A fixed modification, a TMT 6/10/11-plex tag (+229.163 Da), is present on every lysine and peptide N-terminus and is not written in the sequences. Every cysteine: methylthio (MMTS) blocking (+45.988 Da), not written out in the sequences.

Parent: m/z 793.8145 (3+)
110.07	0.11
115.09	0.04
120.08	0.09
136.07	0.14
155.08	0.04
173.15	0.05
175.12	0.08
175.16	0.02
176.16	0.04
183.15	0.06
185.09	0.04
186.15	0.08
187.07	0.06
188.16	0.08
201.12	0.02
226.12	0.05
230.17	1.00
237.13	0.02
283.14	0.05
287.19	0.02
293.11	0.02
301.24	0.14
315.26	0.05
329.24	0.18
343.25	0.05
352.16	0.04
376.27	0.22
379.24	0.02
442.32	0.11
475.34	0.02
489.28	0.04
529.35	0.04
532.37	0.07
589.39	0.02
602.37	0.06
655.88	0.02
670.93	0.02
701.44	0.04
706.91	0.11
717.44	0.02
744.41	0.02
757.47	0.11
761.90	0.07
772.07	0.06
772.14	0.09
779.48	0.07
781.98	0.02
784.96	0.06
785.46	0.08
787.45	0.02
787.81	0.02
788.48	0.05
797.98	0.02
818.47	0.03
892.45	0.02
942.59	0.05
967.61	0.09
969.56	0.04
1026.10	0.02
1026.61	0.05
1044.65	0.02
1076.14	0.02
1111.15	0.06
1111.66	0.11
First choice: VLSSTTLLPRDPLPQGVK (0.99)
Monoisotopic mass: 2378.4303 Da
Mass error: -3.6 ppm
Share of listed intensity explained: 50%
Bonds covered: 11 of 17
Protein's organism: Rattus norvegicus
Neutral mass: 2378.422 Da
Identified fragments:
230.17 tag ion
376.27 y1
329.24 b1
301.24 a1
757.47 y5
442.32 b2
706.91 b11(2+)
967.61 y7
532.37 y3
283.14 internal-PQG
529.35 b3
969.56 y16(2+)
818.47 b6
379.24 y5(2+)
1044.65 b8
787.81 precursor-18(3+)
475.34 y2
717.44 b5
1026.10 y17(2+)

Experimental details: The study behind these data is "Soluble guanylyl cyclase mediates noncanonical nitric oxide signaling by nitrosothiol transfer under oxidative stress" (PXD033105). Organisms in this study: Mus musculus and Rattus norvegicus. The sample was digested using trypsin. The peptides were measured on Q Exactive HF.